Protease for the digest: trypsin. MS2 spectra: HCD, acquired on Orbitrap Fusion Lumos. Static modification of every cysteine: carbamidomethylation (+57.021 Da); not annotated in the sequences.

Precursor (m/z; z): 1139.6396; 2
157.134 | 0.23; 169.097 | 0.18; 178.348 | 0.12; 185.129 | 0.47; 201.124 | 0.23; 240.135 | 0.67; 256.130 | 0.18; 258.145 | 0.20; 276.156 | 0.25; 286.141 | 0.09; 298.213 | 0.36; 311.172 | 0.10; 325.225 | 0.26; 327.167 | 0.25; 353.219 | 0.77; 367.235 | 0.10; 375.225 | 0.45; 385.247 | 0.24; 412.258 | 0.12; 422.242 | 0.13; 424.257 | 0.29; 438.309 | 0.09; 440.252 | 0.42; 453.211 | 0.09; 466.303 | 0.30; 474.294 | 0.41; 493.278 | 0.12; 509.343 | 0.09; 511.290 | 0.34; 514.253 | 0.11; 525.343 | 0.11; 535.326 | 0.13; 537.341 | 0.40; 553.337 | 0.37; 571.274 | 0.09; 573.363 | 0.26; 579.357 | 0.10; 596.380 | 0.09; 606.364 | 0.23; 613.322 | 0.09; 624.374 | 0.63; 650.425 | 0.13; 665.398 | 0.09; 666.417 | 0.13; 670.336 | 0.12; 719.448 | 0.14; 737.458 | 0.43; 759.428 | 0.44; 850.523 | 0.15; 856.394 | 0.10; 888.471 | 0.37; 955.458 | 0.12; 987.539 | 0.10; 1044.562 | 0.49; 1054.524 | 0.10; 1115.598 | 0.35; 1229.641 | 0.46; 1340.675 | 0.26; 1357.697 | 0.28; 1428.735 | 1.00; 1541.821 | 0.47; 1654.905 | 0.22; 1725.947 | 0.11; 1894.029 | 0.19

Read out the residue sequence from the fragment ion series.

Taking the precursor at m/z 1139.6396 with its charge of 2+, we get a neutral mass of 2277.265 Da.

Series: y; read from: C-terminus; start: water plus a proton (19.018):
y2 276.156: +257.138 = perhaps E + K, or R + T (order unknown)
y3 375.225: +99.069 = V
y4 474.294: +99.069 = V
y5 573.363: +99.069 = V
y? 759.428: +186.065 = perhaps W, or A + D, or E + G (order unknown)
y? 888.471: +129.043 = E
y? 987.539: +99.068 = V
y? 1044.562: +57.023 = G
y? 1115.598: +71.036 = A
y? 1229.641: +114.043 = N
y? 1357.697: +128.056 = Q
y? 1428.735: +71.038 = A
y? 1541.821: +113.086 = L/I
y? 1654.905: +113.084 = L/I
y? 1725.947: +71.042 = A
y? 1894.029: +168.082 = perhaps A + P (order unknown)
Whole peptide (MH+) minus the last y ion: 384.24 = an unassigned stretch

b series, read from the N-terminus, starting from a proton (1.007):
b2 185.129: +184.122 = perhaps A + L/I (order unknown)
b3 298.213: +113.084 = L/I
b4 385.247: +87.034 = S
b6 553.337: +168.090 = perhaps A + P (order unknown)
b7 624.374: +71.037 = A
b8 737.458: +113.084 = L/I

Combined: <gap 184.122>LS<gap 168.090>ALLAQNAGVE<gap 186.065>VVV<gap 257.138>. These steps give only the mass of each gap. L stands for leucine or isoleucine, which have the same mass.

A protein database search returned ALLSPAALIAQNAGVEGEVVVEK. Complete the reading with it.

AL weighs 184.121, for the gap of 184.122.
PA weighs 168.090, for the gap of 168.090.
GE weighs 186.064, for the gap of 186.065.
EK weighs 257.138, for the gap of 257.138.
Its calculated mass is 2277.258 Da, and the precursor gives 2277.265.

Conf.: 0.99
Interpreted peaks: a2 at 157.134 | internal-PA at 169.097 | b2 at 185.129 | internal-LS at 201.124 | internal-PAA at 240.135 | internal-SPA at 256.130 | y2-H2O at 258.145 | y2 at 276.156 | internal-GVE at 286.141 | b3 at 298.213 | internal-SPAA at 327.167 | internal-PAAL at 353.219 | b4-H2O at 367.235 | y3 at 375.225 | b4 at 385.247 | internal-PAALI at 466.303 | y4 at 474.294 | a6 at 525.343 | b6-H2O at 535.326 | internal-PAALIA at 537.341 | b6 at 553.337 | y5 at 573.363 | a7 at 596.380 | b7-H2O at 606.364 | b7 at 624.374 | b8-H2O at 719.448 | b8 at 737.458 | y7 at 759.428 | y8 at 888.471 | y9 at 987.539 | y10 at 1044.562 | y11 at 1115.598 | y12 at 1229.641 | y13-NH3 at 1340.675 | y13 at 1357.697 | y14 at 1428.735 | y15 at 1541.821 | y16 at 1654.905 | y17 at 1725.947 | y19 at 1894.029